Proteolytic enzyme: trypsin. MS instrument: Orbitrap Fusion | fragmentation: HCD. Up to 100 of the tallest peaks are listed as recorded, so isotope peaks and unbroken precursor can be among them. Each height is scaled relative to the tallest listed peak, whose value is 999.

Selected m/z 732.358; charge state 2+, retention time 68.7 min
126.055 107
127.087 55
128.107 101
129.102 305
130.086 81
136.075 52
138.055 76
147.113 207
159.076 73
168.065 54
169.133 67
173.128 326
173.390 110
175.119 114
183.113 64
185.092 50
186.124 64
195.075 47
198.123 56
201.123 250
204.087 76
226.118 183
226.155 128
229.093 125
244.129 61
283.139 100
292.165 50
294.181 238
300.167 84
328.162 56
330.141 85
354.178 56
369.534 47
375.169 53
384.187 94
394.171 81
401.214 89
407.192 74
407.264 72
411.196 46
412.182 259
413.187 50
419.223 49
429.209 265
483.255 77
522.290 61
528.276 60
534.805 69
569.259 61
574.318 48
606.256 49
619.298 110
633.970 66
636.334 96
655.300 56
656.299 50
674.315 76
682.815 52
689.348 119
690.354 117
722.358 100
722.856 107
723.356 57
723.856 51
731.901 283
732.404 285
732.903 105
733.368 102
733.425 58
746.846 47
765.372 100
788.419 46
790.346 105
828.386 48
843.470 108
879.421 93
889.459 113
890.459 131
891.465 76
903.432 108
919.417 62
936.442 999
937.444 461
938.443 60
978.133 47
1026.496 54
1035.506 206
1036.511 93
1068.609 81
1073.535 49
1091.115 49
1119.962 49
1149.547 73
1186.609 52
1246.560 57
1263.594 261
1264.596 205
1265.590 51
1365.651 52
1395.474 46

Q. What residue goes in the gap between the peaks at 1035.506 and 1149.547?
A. Taking the difference yields 114.041, in agreement with asparagine (N), residue mass 114.043.

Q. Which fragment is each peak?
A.
- 147.11: y1 +K
- 294.18: y2 +F
- 407.26: y3 +I
- 522.29: y4 +D
- 636.33: y5 +N
- 765.37: y6 +E
- 879.42: y7 +N
- 936.44: y8 +G
- 1035.51: y9 +V
- 1149.55: y10 +N
- 1263.59: y12 +GG
- 201.12: b2 +VT
- 429.21: b5 +GGN
- 528.28: b6 +V
- 828.39: b9 +GNE
- 129.10: y1-H2O
- 130.09: y1-NH3
- 919.42: y8-NH3
- 1246.56: y12-NH3
- 674.32: y13-NH3++
- 183.11: b2-H2O
- 411.20: b5-H2O
- 412.18: b5-NH3
- 173.13: a2
- 401.21: a5
- 159.08: int TG
- 229.09: int GGN
- 328.16: int GGNV
- 330.14: int TGGN
- 413.19: b5-NH3 iso1
- 937.44: y8 iso1
- 938.44: y8 iso2
- 1036.51: y9 iso1
- 1264.60: y12 iso1
- 1265.59: y12 iso2

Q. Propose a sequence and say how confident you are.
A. VTGGNVGNENDIFK (0.99)